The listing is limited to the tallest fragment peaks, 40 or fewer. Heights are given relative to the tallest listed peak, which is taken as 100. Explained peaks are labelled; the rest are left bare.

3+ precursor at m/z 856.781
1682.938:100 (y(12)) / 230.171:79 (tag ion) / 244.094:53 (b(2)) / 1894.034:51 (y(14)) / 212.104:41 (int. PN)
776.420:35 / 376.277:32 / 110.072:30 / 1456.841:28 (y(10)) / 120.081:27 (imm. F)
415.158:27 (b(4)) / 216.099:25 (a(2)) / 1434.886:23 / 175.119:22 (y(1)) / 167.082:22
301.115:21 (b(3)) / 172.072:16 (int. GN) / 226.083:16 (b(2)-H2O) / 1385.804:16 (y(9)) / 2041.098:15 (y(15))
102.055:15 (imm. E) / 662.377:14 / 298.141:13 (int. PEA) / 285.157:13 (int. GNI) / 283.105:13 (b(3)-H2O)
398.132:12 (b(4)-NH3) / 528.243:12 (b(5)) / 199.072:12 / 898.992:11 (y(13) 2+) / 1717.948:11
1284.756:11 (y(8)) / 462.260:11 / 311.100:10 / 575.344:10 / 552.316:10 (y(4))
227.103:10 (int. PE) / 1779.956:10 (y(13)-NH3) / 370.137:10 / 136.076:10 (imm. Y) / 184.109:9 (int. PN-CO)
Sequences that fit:
* NEGNIFPNPEATFVK(tmt)EITYR | 0.99
PTMs: a TMT 6/10/11-plex tag on K15
Chemical formula: C114[13C]4H179N28[15N]O35
Calculated mass: 2567.3223 Da
Backbone bonds with an ion: 12 of 19
From protein: FACT complex subunit SPT16 (SUPT16H, Q9Y5B9)
Protein positions: 582-601
Order not fixed by the main ion series: N1-E2, P9-E10, F13-E16, I17-Y19

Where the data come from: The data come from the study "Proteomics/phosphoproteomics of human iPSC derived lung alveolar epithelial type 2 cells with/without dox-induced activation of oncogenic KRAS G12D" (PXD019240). Species: Homo sapiens. Conditions of this sample: strain: iPSC line with NKX2-1 GFP and SFTPC tdTomato reporters; material: iPSC-derived alveolar epithelial type 2 cells; genotype: doxycycline-inducible KRAS G12D in AAVS1; extract: whole proteome; tmt mix: doxycycline vs vehicle. Proteins were proteolysed with trypsin. Spectra were acquired on Q Exactive HF-X. Multiply charged fragments may be listed at their singly charged m/z, since the data were charge-deconvoluted.